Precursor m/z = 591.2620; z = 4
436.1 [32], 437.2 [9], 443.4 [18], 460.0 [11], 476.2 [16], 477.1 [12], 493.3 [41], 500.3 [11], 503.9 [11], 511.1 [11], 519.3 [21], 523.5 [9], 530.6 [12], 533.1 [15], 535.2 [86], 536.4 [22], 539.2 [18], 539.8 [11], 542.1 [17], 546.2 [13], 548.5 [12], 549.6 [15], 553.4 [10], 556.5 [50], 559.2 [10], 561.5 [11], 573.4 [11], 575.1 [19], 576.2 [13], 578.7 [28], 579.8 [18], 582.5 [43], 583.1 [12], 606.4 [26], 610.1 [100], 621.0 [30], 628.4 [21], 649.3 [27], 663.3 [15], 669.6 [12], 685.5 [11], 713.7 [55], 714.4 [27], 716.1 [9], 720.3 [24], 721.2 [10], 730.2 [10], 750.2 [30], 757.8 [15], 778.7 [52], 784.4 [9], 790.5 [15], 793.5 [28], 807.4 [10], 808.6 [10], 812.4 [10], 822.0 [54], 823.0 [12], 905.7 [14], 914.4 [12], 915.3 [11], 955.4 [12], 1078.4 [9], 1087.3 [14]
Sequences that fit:
  [Carbamidomethyl]-KYRNPSNC[Carbamidomethyl]YGEESNAVC[Carbamidomethyl]EK (prob. 0.35)
  K[Carbamidomethyl]YRNPSNC[Carbamidomethyl]YGEESNAVC[Carbamidomethyl]EK (prob. 0.20)
  something unlisted (prob. 0.45)
Peak annotations (first sequence):
* 610.1 = b15+++
* 535.2 = y4+
* 713.7 = b11++
* 822.0 = b13++
* 778.7 = b12++
* 436.1 = y3+
* 621.0 = b9++
* 649.3 = b10++
* 606.4 = y5+
* 720.3 = y6+
* 536.4 = y4+ iso1
* 914.4 = b15++
* 807.4 = y7+
* 721.2 = y6+ iso1
* 437.2 = y3+ iso1

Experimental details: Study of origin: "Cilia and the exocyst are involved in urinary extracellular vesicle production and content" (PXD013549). organism=Canis lupus familiaris. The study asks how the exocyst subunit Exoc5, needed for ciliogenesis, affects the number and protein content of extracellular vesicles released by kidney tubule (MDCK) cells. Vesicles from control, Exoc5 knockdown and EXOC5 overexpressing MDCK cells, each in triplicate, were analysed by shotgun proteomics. Sample details: strain: MDCK; material: extracellular vesicles from conditioned medium; medium: MEM with 5% exosome-depleted FBS; extract: ultracentrifugation pellet, tryptic digest. The peptides result from digestion with trypsin. Instrument used: LTQ Orbitrap Elite. Low-resolution MS/MS; allow 0.5 m/z on fragment masses.